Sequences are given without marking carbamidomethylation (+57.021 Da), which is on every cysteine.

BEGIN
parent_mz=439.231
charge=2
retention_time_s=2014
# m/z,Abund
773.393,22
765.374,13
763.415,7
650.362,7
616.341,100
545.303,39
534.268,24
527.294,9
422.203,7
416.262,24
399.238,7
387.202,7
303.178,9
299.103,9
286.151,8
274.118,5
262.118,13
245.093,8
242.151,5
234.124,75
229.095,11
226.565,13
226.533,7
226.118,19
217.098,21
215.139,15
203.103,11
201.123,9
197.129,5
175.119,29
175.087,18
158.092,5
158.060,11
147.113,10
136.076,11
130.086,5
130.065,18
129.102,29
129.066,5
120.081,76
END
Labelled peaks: imm(F) 120.081, y1-NH3 158.092, y1 175.119, a2 234.124, internal LQ 242.151, b2-NH3 245.093, b2 262.118, y2-NH3 286.151, y2 303.178, y3-NH3 399.238, y3 416.262, y4-H2O 527.294, y4 545.303, y5 616.341, y6 763.415
What it could be:
1. NFAELQR (very strong)
Modifications: none
Matched intensity: 57%
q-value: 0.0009
Protein: Nucleoid-associated protein Ferpe_1091 (Ferpe_1091, H9UCF3)
Location: 24-30

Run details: Derived from Fervidobacterium pennivorans DSM 9078. Experimental condition: strain: DSM 9078; genome: CP003260. Digestion: trypsin. The instrument used was Orbitrap Exploris 480.